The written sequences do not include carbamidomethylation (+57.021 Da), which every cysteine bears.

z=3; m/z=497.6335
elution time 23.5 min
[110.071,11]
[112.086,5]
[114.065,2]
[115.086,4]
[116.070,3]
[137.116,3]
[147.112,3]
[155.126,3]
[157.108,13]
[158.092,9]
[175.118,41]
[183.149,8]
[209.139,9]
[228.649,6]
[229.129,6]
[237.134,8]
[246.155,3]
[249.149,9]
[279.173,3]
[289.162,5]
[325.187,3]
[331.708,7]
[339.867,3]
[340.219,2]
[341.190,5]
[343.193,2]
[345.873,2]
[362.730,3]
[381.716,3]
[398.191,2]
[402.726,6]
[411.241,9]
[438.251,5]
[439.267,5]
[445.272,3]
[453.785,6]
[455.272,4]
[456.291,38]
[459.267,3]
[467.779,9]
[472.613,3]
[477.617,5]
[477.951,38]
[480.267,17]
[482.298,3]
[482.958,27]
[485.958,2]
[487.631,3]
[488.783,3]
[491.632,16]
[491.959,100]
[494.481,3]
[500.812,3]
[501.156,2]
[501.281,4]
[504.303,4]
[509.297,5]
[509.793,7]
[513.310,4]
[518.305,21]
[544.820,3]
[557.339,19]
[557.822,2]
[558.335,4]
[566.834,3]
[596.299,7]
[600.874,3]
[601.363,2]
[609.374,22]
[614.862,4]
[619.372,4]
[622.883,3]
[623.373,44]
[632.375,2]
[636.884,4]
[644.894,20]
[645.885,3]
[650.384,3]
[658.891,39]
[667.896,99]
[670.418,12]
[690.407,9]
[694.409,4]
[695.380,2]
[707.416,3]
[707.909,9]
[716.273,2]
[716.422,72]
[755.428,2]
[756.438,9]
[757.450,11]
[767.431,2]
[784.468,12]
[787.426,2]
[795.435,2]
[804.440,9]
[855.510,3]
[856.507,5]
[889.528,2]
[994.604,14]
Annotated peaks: 175.118: y1; 246.155: y2; 456.291: y4; 228.649: y4^2; 557.339: y5; 279.173: y5^2; 670.418: y6; 784.468: y7; 994.604: y9; 619.372: y11^2; 667.896: y12^2; 341.190: b3; 249.149: b4^2; 411.241: b7^2; 467.779: b8^2; 518.305: b9^2; 566.834: b10^2; 623.373: b11^2; 658.891: b12^2; 157.108: y1-H2O; 158.092: y1-NH3; 229.129: y2-NH3; 439.267: y4-NH3; 767.431: y7-NH3; 237.134: b2-NH3; 480.267: b4-NH3; 289.162: b5-NH3^2; 690.407: b6-NH3; 804.440: b7-NH3; 402.726: b7-NH3^2; 459.267: b8-NH3^2; 509.297: b9-H2O^2; 509.793: b9-NH3^2; 557.822: b10-H2O^2; 614.862: b11-NH3^2; 650.384: b12-NH3^2; 491.632: precursor-H2O^3; 491.959: precursor-NH3^3; 325.187: internal PIN; 112.086: Imm-R-NH3
Peptide matches: {"RPSRPINITPLAR": 0.99}
Modified residues: none | Calculated monoisotopic mass: 1489.8841 Da | Mass error: -3.7 ppm | Explained intensity: 61% | Precursor neutral mass: 1489.879 Da

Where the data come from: The sample: run type: standard. Note that fragmentation was by HCD. Origin: chemical peptide synthesis.